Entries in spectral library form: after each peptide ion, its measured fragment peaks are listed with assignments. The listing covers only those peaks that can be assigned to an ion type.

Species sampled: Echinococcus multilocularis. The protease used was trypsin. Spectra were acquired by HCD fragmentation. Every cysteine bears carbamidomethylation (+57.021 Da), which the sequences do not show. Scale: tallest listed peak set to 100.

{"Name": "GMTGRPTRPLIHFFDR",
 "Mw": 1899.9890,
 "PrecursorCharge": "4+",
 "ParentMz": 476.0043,
 "mz": [158.09, 161.07, 175.12, 273.12, 290.15, 361.17, 437.21, 534.29, 537.96, 571.65, 584.28, 590.84, 659.36, 699.88, 721.34],
 "intensity": [11, 33, 100, 12, 18, 19, 59, 39, 12, 54, 80, 34, 37, 18, 15],
 "label": ["y(1)-NH3+", "a(2)+", "y(1)+", "y(2)-NH3+", "y(2)+", "y(5)++", "y(3)+", "b(10)++", "b(14)+++", "y(14)+++", "y(4)+", "b(11)++", "b(12)++", "y(11)++", "y(5)+"]}
Certainty: 0.99

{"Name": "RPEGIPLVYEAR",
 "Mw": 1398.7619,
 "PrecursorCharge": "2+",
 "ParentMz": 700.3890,
 "mz": [102.06, 112.09, 136.08, 157.11, 158.09, 175.12, 211.14, 229.13, 237.13, 246.16, 254.16, 284.12, 293.11, 310.21, 325.68, 383.20, 397.21, 423.20, 431.76, 494.26, 521.24, 538.26, 553.31, 691.38, 691.88, 763.44, 834.52, 845.49, 847.46, 862.52, 1017.58, 1025.59, 1126.63, 1137.59, 1146.61, 1154.62, 1197.66, 1225.67, 1226.65, 1243.67],
 "intensity": [6, 17, 22, 31, 12, 49, 5, 17, 4, 100, 17, 7, 6, 4, 5, 12, 5, 5, 4, 5, 5, 5, 11, 28, 75, 16, 10, 4, 24, 22, 21, 7, 14, 10, 11, 38, 6, 7, 8, 37],
 "label": ["E immonium", "R-NH3 immonium", "Y immonium", "y(1)-H2O+", "y(1)-NH3+", "y(1)+", "int(IP)", "y(2)-NH3+", "b(2)-NH3+", "y(2)+", "b(2)+", "int(PEG)", "int(YE)", "int(PLV)", "b(6)++", "b(3)+", "int(PEGI)", "b(4)-NH3+", "b(8)++", "int(PEGIP)", "y(4)-NH3+", "y(4)+", "b(5)+", "p-H2O++", "p-NH3++", "b(7)+", "a(8)+", "b(8)-NH3+", "y(7)+", "b(8)+", "y(9)+", "b(9)+", "a(10)+", "b(10)-NH3+", "y(10)+", "b(10)+", "a(11)+", "b(11)+", "y(11)-NH3+", "y(11)+"]}
Certainty: 0.99

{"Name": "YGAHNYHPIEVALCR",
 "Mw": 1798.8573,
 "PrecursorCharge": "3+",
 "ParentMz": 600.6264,
 "mz": [136.08, 175.12, 183.15, 209.10, 211.14, 221.09, 252.11, 266.12, 340.18, 401.19, 415.17, 422.18, 429.19, 448.23, 479.26, 519.27, 526.21, 543.23, 552.23, 618.34, 678.30, 689.27, 706.29, 729.37, 747.38, 815.36, 843.35, 860.47, 957.51],
 "intensity": [61, 24, 67, 5, 23, 23, 9, 7, 15, 9, 9, 17, 7, 12, 10, 29, 6, 20, 7, 41, 6, 6, 15, 8, 100, 19, 33, 30, 61],
 "label": ["Y immonium", "y(1)+", "int(PI-CO)", "int(AH)", "int(PI)", "b(2)+", "int(HN)", "int(GAH)", "int(PIE)", "a(4)+", "int(HNY)", "b(7)++", "b(4)+", "y(3)+", "y(8)++", "y(4)+", "b(5)-NH3+", "b(5)+", "int(HNYH)", "y(5)+", "a(6)+", "b(6)-NH3+", "b(6)+", "y(6)-H2O+", "y(6)+", "a(7)+", "b(7)+", "y(7)+", "y(8)+"]}
Certainty: 0.99

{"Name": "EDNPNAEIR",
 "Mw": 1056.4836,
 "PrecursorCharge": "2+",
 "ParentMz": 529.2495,
 "mz": [84.04, 86.10, 87.06, 102.06, 175.12, 184.11, 212.10, 217.08, 227.07, 230.08, 245.08, 283.14, 288.20, 341.11, 341.18, 341.68, 350.19, 412.18, 417.24, 438.17, 470.28, 471.25, 488.28, 585.30, 602.33, 682.35, 699.38, 813.42],
 "intensity": [26, 11, 32, 30, 44, 5, 21, 10, 30, 5, 24, 6, 60, 21, 5, 17, 50, 9, 25, 5, 5, 4, 49, 16, 42, 11, 100, 17],
 "label": ["E-H2O immonium", "L/I immonium", "N immonium", "a(1)+", "y(1)+", "int(NP-CO)", "int(NP)", "a(2)+", "b(2)-H2O+", "int(DN)", "b(2)+", "int(PNA)", "y(2)+", "b(3)-H2O+", "y(6)-H2O++", "y(6)-NH3++", "y(6)++", "int(PNAE)", "y(3)+", "b(4)-H2O+", "y(4)-H2O+", "y(4)-NH3+", "y(4)+", "y(5)-NH3+", "y(5)+", "y(6)-NH3+", "y(6)+", "y(7)+"]}
Certainty: 0.99

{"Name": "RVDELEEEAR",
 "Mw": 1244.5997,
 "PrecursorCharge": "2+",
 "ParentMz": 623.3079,
 "mz": [86.10, 102.06, 112.09, 157.11, 158.09, 175.12, 229.13, 246.16, 259.09, 354.18, 371.20, 375.20, 500.25, 504.24, 613.34, 614.30, 614.79, 714.38, 742.37, 746.37, 843.42, 871.42, 875.41, 983.43, 990.44, 1000.46, 1043.50, 1071.49, 1089.51],
 "intensity": [20, 18, 15, 10, 21, 57, 15, 100, 7, 7, 42, 15, 13, 12, 9, 9, 91, 5, 21, 12, 9, 28, 26, 7, 12, 44, 5, 7, 14],
 "label": ["L/I immonium", "E immonium", "R-NH3 immonium", "y(1)-H2O+", "y(1)-NH3+", "y(1)+", "y(2)-NH3+", "y(2)+", "int(EE)", "b(3)-NH3+", "b(3)+", "y(3)+", "b(4)+", "y(4)+", "b(5)+", "p-H2O++", "p-NH3++", "a(6)+", "b(6)+", "y(6)+", "a(7)+", "b(7)+", "y(7)+", "b(8)-NH3+", "y(8)+", "b(8)+", "a(9)+", "b(9)+", "y(9)+"]}
Certainty: 0.99

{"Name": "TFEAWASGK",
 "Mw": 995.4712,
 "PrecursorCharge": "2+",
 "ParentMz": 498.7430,
 "mz": [74.06, 84.05, 84.08, 102.06, 120.08, 129.10, 130.09, 147.11, 159.09, 204.13, 221.13, 249.12, 258.12, 273.16, 277.12, 291.17, 344.19, 348.16, 362.20, 369.16, 378.16, 387.17, 548.28, 619.32, 730.35, 748.36],
 "intensity": [9, 10, 5, 4, 32, 12, 3, 7, 12, 7, 100, 15, 4, 2, 5, 22, 2, 2, 15, 4, 2, 4, 9, 13, 5, 16],
 "label": ["a(1)+", "E-H2O immonium", "K-NH3 immonium", "E immonium", "F immonium", "y(1)-H2O+", "y(1)-NH3+", "y(1)+", "W immonium", "y(2)+", "a(2)+", "b(2)+", "int(AW)", "y(3)-H2O+", "int(FE)", "y(3)+", "y(4)-H2O+", "int(FEA)", "y(4)+", "int(EAW-H2O)", "b(3)+", "int(EAW)", "y(5)+", "y(6)+", "y(7)-H2O+", "y(7)+"]}
Certainty: 0.99